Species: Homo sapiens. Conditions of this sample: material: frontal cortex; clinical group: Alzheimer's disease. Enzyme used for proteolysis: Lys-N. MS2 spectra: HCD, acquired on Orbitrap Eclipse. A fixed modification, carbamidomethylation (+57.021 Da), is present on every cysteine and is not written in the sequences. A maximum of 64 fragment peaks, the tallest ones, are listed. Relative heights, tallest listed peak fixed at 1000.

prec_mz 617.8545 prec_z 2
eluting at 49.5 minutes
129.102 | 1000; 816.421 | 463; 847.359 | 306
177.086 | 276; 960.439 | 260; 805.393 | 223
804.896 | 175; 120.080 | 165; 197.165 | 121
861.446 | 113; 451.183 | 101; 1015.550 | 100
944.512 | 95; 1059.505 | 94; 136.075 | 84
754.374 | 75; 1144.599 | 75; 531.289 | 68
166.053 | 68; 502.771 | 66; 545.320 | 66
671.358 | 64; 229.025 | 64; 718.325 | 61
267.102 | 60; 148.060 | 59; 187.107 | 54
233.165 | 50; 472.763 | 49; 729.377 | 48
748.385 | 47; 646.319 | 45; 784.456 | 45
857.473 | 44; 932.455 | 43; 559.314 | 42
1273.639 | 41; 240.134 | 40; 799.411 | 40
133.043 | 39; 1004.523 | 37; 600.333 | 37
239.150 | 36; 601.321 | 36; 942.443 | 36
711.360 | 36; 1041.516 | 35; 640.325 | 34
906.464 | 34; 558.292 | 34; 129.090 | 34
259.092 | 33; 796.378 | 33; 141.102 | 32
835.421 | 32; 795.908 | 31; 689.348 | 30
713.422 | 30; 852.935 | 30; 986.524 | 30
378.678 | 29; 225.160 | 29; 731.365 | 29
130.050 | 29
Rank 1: KQLTEEKFIV
Estimated probability: 0.90
Also possible: none in contention
Explained intensity: 10% | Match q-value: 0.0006 | Species: Homo sapiens | Precursor neutral mass: 1233.694 Da | Order not shown by the fragments: K1-E5
Peak annotations:
Imm-F	120.080
b2-H2O	239.150
b2-NH3	240.134
b8^2+	502.771
b9^2+	559.314
b5	600.333
b6-H2O	711.360
b6	729.377
b7	857.473
b8-H2O	986.524
b8	1004.523